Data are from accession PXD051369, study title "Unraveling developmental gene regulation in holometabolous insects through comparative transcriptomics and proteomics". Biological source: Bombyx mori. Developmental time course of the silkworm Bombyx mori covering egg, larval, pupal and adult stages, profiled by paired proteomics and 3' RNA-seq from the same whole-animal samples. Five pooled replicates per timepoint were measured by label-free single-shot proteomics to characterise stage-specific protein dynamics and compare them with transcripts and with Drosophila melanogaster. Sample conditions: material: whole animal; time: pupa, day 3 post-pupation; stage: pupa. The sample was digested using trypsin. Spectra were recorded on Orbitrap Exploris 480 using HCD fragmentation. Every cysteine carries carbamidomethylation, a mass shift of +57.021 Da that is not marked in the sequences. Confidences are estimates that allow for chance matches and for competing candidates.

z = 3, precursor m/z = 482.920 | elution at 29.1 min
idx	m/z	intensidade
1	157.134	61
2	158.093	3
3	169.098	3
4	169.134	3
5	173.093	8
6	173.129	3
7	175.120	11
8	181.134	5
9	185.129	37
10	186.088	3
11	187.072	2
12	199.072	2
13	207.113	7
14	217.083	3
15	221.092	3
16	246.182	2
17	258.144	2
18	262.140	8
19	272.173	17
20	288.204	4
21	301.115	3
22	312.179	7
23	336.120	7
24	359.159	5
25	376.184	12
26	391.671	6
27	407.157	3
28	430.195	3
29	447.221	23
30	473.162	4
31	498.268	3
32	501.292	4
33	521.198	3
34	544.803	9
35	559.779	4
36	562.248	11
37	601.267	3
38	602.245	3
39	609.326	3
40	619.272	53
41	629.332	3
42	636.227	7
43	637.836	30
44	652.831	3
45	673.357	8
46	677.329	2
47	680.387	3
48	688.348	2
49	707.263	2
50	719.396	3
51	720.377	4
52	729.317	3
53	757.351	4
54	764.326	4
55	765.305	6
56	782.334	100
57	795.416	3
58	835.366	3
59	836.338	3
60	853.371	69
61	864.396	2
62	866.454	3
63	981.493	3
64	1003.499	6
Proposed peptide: TAGESPLHRPEPR
Conf.: high
Modified residues: none; Chemical formula: C61H99N21O20; Theoretical neutral mass: 1445.7375 Da; Backbone bonds with an ion: 8 of 12; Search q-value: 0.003; Peptide ends: one end was not made by the enzyme; Order taken from the database: P6-R9, P10-E11
Fragment matches: 637.836 y11++, 272.173 y2+, 175.120 y1+, 544.803 y9++, 673.357 y12++, 173.093 b2+, 359.159 b4+, 501.292 y8++, 609.326 y10++, 158.093 y1-NH3+, 498.268 y4+